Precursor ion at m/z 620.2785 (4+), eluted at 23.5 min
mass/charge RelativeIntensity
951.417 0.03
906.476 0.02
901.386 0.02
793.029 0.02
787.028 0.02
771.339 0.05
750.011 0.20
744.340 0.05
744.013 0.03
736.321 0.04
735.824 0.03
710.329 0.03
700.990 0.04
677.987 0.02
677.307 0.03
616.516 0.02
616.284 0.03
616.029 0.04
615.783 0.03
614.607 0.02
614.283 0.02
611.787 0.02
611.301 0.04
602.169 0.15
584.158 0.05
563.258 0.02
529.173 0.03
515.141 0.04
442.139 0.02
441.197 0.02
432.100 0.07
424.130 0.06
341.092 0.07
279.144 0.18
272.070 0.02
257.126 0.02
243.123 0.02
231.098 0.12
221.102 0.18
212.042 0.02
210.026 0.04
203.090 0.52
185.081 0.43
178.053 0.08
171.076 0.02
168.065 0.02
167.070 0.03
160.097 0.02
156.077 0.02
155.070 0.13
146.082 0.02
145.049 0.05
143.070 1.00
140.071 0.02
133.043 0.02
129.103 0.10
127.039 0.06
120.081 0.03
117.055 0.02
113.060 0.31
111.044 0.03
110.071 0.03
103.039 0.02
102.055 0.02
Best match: TEFAKTC[Carbamidomethyl]VADESHAGC[Carbamidomethyl]EKSLHT (confidence 90%)
Modifications: carbamidomethylation on C7 and carbamidomethylation on C16
Matched intensity: 16%
Protein match: Albumin (ALB, P02769)
Position in protein: 71-92
Taxon: Bos taurus
Neutral mass: 2477.085 Da
Residues whose order the peaks leave open: T6-V8, D10-L20
Labelled peaks:
y2 +HT: 257.126
y13++: 735.824
y14++ +A: 771.339
y17++ +TC[Carbamidomethyl]V: 951.417
y18+++ +K: 677.307
y19+++ +A: 700.990
y20+++ +F: 750.011
y21+++ +E: 793.029
b2 +TE: 231.098
b21+++: 787.028
y1-H2O: 102.055
precursor-H2O++++: 615.783
precursor-NH3++++: 616.029
immonium H: 110.071
immonium F: 120.081
immonium C(cam): 133.043
precursor-NH3++++ M+1: 616.284
y13++ M+1: 736.321

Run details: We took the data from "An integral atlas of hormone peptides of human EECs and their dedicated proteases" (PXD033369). The sample was prepared from Homo sapiens. Sample conditions: genotype: wild type. No digest: the peptides were measured without adding a protease. Tandem mass spectra were obtained on Orbitrap Exploris 480.